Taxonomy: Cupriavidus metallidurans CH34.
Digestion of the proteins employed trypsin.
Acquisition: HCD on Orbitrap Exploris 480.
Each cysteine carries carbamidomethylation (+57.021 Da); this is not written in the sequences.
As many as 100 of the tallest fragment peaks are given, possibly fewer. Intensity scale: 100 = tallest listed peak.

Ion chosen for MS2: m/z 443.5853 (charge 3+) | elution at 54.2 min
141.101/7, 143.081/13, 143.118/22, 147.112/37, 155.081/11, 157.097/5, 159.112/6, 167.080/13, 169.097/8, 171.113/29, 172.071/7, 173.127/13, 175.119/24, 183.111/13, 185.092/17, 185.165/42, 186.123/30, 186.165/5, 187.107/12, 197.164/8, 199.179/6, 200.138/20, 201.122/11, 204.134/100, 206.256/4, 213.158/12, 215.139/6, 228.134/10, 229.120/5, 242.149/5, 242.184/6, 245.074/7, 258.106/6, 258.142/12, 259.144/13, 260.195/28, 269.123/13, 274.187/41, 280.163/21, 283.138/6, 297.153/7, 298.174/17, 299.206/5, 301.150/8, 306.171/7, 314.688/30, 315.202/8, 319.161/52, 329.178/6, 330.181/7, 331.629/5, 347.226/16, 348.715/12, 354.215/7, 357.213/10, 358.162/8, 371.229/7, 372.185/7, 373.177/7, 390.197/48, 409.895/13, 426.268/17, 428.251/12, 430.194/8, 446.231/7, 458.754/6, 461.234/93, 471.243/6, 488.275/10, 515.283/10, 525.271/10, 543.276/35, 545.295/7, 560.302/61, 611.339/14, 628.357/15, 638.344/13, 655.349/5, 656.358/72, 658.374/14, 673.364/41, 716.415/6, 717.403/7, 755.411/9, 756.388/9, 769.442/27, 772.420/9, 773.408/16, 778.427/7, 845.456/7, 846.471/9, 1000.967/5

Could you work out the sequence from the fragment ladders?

The precursor sits at m/z 443.5853 with charge 3+, so the neutral mass is 1327.734 Da.

y series, C-terminal end first, starting from the mass of water plus a proton (19.018):
y1 147.112: +128.094 = K
y2 204.134: +57.022 = G
y3 319.161: +115.027 = D
y4 390.197: +71.036 = A
y5 461.234: +71.037 = A
y6 560.302: +99.068 = V
Intact peptide (MH+) less the final y ion: 768.44 = a gap of unknown composition

b ladder from the N-terminus, baseline proton = 1.007:
b2 171.113: +170.106 = maybe A + V, or G + L/I; order not shown
b3 299.206: +128.093 = K
b4 428.251: +129.045 = E
b5 543.276: +115.025 = D
b6 656.358: +113.082 = L/I
b7 769.442: +113.084 = L/I

That gives (170.106 Da)KEDLLVAADGK; these steps do not settle the rest. Mass does not tell L from I, so L stands for either.

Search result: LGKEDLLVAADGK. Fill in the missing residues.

The gap of 170.106 is LG, calculated 170.106.
The peptide's calculated mass is 1327.735 Da.

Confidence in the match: high, 99%
Fragment annotation: 147.112 = y1+, 204.134 = y2+, 319.161 = y3+, 390.197 = y4+, 461.234 = y5+, 560.302 = y6+, 171.113 = b2+, 299.206 = b3+, 428.251 = b4+, 543.276 = b5+, 656.358 = b6+, 769.442 = b7+, 186.123 = y2-H2O+, 187.107 = y2-NH3+, 301.150 = y3-H2O+, 372.185 = y4-H2O+, 141.101 = b3-H2O++, 525.271 = b5-H2O+, 638.344 = b6-H2O+, 143.118 = a2+, 515.283 = a5+, 143.081 = internal AA, 185.165 = internal LV-CO, 201.122 = internal DL-CO, 213.158 = internal LV, 229.120 = internal DL, 242.149 = internal VAA, 245.074 = internal ED, 258.106 = internal AAD, 258.142 = internal KE, 358.162 = internal EDL, 430.194 = internal GKED, 471.243 = internal EDLL